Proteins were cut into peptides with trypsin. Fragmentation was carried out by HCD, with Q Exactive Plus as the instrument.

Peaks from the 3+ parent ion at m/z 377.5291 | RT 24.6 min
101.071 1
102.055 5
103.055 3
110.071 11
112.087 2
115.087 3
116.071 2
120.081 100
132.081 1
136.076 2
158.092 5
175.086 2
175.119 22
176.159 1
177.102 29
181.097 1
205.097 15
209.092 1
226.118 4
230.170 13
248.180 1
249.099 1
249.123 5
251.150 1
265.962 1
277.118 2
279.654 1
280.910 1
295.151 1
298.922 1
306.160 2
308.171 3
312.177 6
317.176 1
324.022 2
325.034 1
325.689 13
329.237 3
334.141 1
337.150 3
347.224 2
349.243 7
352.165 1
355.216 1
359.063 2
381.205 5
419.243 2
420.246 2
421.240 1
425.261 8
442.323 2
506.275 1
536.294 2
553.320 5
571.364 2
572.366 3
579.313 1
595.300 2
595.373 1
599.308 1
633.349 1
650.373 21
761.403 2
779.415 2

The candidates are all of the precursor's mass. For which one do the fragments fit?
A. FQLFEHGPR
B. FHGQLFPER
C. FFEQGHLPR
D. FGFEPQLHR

Candidate D: FGFEPQLHR. Match counts for b and y ions: 3 for A, 1 for B, 1 for C and 9 for D.

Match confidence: 99%
Assignments:
- Q immonium, 101.071
- E immonium, 102.055
- H immonium, 110.071
- R-NH3 immonium, 112.087
- F immonium, 120.081
- y1-NH3, 158.092
- y1, 175.119
- a2, 177.102
- b2, 205.097
- int. PQ, 226.118
- int. FE-CO, 249.123
- int. LH, 251.150
- int. FE, 277.118
- y2-NH3, 295.151
- y2, 312.177
- y5-NH3^2+, 317.176
- y5^2+, 325.689
- int. GFE, 334.141
- b3, 352.165
- y6-H2O^2+, 381.205
- y3, 425.261
- y4-NH3, 536.294
- y4, 553.320
- y5-NH3, 633.349
- y5, 650.373
- y6-H2O, 761.403
- y6, 779.415